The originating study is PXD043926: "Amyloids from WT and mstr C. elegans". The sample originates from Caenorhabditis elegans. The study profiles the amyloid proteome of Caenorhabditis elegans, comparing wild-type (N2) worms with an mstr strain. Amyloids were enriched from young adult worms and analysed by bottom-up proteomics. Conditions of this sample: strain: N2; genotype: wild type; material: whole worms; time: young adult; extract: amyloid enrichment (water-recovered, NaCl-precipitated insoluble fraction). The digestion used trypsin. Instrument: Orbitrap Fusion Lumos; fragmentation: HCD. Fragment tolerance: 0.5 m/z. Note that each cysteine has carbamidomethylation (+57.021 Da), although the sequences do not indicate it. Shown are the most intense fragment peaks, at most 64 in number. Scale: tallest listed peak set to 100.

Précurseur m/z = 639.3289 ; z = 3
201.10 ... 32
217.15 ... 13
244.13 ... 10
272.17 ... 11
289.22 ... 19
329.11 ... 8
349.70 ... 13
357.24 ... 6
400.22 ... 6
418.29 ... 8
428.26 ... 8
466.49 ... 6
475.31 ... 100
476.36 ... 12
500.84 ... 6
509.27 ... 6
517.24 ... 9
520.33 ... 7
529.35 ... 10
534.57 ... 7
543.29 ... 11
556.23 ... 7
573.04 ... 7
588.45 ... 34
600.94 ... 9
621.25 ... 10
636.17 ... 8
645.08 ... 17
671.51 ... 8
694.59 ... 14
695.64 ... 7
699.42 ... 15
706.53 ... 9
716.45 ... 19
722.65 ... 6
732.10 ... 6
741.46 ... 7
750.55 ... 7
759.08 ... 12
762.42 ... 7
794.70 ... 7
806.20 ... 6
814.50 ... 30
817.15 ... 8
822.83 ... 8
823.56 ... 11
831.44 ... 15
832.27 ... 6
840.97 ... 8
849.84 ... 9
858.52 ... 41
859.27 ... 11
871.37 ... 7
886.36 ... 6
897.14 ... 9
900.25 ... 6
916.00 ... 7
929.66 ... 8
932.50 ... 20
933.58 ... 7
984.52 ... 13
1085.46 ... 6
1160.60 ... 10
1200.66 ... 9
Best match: SLAQEVKDLTDQLGEGGR (confidence 99%)
Molecular formula: C79H134N24O31
Theoretical neutral mass: 1914.9647 Da
Share of listed intensity explained: 63%
Cleavages seen: 13 of 17
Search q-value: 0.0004
Species: Caenorhabditis elegans
Neutral mass: 1914.965 Da
Matched peaks:
ion	m/z
y3	289.22
y4	418.29
y5	475.31
y6	588.45
y7	716.45
y8	831.44
y9	932.50
y11	1160.60
y12^2+	645.08
y13^2+	694.59
y14^2+	759.08
y15^2+	822.83
y16^2+	858.52
b2	201.10
b3	272.17
b5	529.35
b9	984.52
b11	1200.66
b11^2+	600.94
b15^2+	814.50
y7-NH3	699.42
a3	244.13
b10^2+ or y15-H2O^3+	543.29
y5 iso1	476.36
y8 iso1	832.27
y9 iso1	933.58